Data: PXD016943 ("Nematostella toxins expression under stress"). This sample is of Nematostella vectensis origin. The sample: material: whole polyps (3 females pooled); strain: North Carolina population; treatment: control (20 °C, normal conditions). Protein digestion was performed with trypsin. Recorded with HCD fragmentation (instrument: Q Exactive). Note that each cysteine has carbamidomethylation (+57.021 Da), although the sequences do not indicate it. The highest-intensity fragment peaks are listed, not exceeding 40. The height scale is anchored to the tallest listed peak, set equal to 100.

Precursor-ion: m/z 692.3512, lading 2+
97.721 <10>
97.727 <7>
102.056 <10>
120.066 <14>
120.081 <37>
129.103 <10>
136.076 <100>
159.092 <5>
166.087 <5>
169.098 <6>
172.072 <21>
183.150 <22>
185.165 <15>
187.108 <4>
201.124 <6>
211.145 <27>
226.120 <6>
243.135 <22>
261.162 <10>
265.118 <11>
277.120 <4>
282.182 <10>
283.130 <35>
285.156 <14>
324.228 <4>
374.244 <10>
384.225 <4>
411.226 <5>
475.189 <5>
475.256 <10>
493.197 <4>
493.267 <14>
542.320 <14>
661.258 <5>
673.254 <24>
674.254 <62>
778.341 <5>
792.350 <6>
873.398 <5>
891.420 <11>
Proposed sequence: VSFEEWLPIYT, very strong
Mods: none
Chemical formula: C68H94N12O19
Calculated mass: 1382.6758 Da
Bond coverage: 5 of 10
Protein match: EF-hand domain-containing protein (NEMVEDRAFT_v1g160634, A7RMQ2)
Observed mass: 1382.688 Da
Peptide ends: one end was not made by the enzyme
Peak annotations: 120.066 [y1 +T], 283.130 [y2 +Y], 493.267 [y4 +PI], 187.108 [b2 +VS], 778.341 [b6], 891.420 [b7 +L], 102.056 [y1-H2O], 265.118 [y2-H2O], 475.256 [y4-H2O], 169.098 [b2-H2O], 183.150 [int LP-CO], 211.145 [int LP], 277.120 [int FE], 324.228 [int LPI], 493.197 [int SFEE], 120.081 [imm F], 136.076 [imm Y], 159.092 [imm W]